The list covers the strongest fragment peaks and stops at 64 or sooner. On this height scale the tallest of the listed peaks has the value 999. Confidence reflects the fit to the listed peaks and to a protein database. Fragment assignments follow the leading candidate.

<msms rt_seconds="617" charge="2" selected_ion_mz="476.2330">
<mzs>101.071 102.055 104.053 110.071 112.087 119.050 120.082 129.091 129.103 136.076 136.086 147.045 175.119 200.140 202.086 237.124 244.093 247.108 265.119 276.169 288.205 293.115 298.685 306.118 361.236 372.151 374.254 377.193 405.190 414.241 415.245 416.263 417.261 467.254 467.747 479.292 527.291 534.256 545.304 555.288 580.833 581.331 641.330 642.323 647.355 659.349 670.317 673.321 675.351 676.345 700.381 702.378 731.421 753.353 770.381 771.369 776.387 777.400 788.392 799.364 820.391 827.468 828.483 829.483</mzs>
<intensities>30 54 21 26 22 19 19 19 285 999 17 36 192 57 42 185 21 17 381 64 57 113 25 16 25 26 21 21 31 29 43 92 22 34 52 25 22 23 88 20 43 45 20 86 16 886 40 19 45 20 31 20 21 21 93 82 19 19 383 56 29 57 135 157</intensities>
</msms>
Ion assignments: 175.119 y1 +R; 288.205 y2 +I; 416.263 y3 +Q; 545.304 y4 +E; 659.349 y5 +N; 788.392 y6 +E; 293.115 b2 +YE; 527.291 y4-H2O; 642.323 y5-NH3; 770.381 y6-H2O; 771.369 y6-NH3; 265.119 a2; 244.093 int. EN; 372.151 int. NEQ; 101.071 immonium Q; 102.055 immonium E; 112.087 immonium R-NH3; 136.076 immonium Y
Match: YENEQIR
Certainty: confident, 99%
Error: +6.0 ppm
Bond coverage: 6 of 6
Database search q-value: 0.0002
Source protein: Large ribosomal subunit protein uL6 (rplF, A0A1M6G997)
Residues: 165-171

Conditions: Sample species: Desulfofundulus sp. TPOSR. The digesting enzyme was trypsin. Which instrument and fragmentation? Orbitrap Exploris 480 and HCD.